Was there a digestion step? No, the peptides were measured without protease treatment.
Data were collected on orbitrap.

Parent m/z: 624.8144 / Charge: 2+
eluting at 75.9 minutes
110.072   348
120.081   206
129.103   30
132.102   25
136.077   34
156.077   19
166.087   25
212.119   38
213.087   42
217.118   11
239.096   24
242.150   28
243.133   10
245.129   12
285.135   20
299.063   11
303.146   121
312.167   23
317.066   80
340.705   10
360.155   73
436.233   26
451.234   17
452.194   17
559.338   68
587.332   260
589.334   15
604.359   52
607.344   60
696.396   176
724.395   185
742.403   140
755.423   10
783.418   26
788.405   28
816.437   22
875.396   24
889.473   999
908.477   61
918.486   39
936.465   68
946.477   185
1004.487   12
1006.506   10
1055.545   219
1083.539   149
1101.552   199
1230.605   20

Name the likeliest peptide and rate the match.
FPDPRGLYHF (99%)

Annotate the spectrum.
110.07,imm H
120.08,imm F
136.08,imm Y
166.09,y1
213.09,PD internal
245.13,b2
285.14,y2-H2O
303.15,y2
360.16,b3
587.33,PRGLY internal
724.40,PRGLYH internal
755.42,a7
783.42,b7
889.47,y7
918.49,a8
946.48,b8
1004.49,y8
1055.55,a9
1083.54,b9
1101.55,y9

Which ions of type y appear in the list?
y1, y2, y7, y8 and y9.

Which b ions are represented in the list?
b2, b3, b7, b8 and b9.